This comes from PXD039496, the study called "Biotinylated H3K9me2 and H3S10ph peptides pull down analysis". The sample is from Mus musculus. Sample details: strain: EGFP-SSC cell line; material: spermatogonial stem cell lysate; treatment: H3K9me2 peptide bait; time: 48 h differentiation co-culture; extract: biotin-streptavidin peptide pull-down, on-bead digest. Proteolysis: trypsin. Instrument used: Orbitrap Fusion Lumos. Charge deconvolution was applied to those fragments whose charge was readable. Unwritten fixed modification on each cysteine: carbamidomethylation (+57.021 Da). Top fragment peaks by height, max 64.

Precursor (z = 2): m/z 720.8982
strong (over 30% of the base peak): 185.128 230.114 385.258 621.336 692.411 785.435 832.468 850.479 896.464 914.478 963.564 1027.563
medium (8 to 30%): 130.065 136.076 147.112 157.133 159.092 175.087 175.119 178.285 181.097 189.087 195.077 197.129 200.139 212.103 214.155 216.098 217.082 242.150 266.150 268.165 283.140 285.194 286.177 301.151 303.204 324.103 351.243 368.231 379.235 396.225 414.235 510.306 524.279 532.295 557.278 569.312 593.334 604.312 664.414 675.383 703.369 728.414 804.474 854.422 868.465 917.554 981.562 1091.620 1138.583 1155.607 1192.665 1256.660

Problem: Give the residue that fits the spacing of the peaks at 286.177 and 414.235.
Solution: The peaks are 128.058 apart, matching glutamine (Q) with residue mass 128.059.

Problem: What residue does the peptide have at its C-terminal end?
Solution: That is arginine (R).

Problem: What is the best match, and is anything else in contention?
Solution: {"LATQLT[Formyl]GPVM[Oxidation]PIR": "good"}

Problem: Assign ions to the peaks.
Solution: 175.119 is y1 +R, 385.258 is y3 +PI, 532.295 is y4 +M[Oxidation], 728.414 is y6 +PV, 785.435 is y7 +G, 914.478 is y8 +T[Formyl], 1027.563 is y9 +L, 1256.660 is y11 +TQ, 185.128 is b2 +LA, 286.177 is b3 +T, 414.235 is b4 +Q, 368.231 is y3-NH3, 664.414 is y6-CH4SO, 850.479 is y8-CH4SO, 896.464 is y8-H2O, 963.564 is y9-CH4SO, 1091.620 is y10-CH4SO, 569.312 is y10-H2O++, 1192.665 is y11-CH4SO, 268.165 is b3-H2O, 396.225 is b4-H2O, 157.133 is a2, 197.129 is internal PV, 212.103 is internal TQ-H2O, 214.155 is internal QL-CO, 230.114 is internal TQ, 242.150 is internal QL, 283.140 is internal ATQ-H2O, 301.151 is internal ATQ

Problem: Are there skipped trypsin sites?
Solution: No missed cleavages.